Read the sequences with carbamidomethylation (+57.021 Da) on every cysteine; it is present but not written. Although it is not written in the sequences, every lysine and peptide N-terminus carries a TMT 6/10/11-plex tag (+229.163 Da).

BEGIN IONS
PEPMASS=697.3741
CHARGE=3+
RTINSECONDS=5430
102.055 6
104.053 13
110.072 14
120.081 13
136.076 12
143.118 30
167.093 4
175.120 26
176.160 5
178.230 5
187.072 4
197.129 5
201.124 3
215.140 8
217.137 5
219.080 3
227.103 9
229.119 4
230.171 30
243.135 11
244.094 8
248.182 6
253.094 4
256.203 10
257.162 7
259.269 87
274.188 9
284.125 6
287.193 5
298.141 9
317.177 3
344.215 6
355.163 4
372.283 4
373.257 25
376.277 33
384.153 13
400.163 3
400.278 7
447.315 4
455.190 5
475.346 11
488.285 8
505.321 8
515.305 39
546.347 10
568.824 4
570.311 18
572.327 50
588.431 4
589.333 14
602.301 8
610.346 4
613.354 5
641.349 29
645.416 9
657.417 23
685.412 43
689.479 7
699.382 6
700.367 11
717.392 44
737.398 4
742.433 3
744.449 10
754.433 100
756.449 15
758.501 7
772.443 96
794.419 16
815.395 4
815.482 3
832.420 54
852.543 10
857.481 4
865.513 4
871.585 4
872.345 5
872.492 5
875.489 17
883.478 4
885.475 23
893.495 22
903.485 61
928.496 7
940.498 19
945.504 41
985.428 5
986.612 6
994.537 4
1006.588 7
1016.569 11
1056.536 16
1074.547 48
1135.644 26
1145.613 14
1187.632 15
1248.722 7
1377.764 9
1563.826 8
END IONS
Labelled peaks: 175.120 = y1 +R; 274.188 = y2 +V; 373.257 = y3 +V; 488.285 = y4 +D; 589.333 = y5 +T; 717.392 = y6 +Q; 832.420 = y7 +D; 945.504 = y8 +L; 1074.547 = y9 +E; 1187.632 = y10 +I; 287.193 = b1 +G; 400.278 = b2 +I; 515.305 = b3 +D; 572.327 = b4 +G; 685.412 = b5 +I; 772.443 = b6 +S; 903.485 = b7 +M; 1016.569 = b8 +I; 1145.613 = b9 +E; 257.162 = y2-NH3; 699.382 = y6-H2O; 700.367 = y6-NH3; 815.395 = y7-NH3; 1056.536 = y9-H2O; 754.433 = b6-H2O; 885.475 = b7-H2O; 372.283 = a2; 657.417 = a5; 744.449 = a6; 875.489 = a7; 201.124 = internal IS; 215.140 = internal IE-CO; 219.080 = internal SM; 229.119 = internal ID; 243.135 = internal IE; 244.094 = internal DQ; 102.055 = E immonium; 104.053 = M immonium; 230.171 = whole tag
Ranking:
1. GIDGISMIELDQTDVVR (very high)
Modified residues: only the fixed ones | Formula: C86[13C]4H153N22[15N]O31S | Explained intensity: 60% | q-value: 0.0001 | Protein: PhoH-like protein (phoH, P46343) | Order taken from the database: none

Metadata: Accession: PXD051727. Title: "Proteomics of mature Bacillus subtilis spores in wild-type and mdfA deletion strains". The sample derives from Bacillus subtilis PY79. Sample details: strain: PY79; material: mature spores; extract: high pH reversed-phase peptide fraction; fraction: 3. Digestion of the proteins employed trypsin. Acquisition was done on Orbitrap Fusion.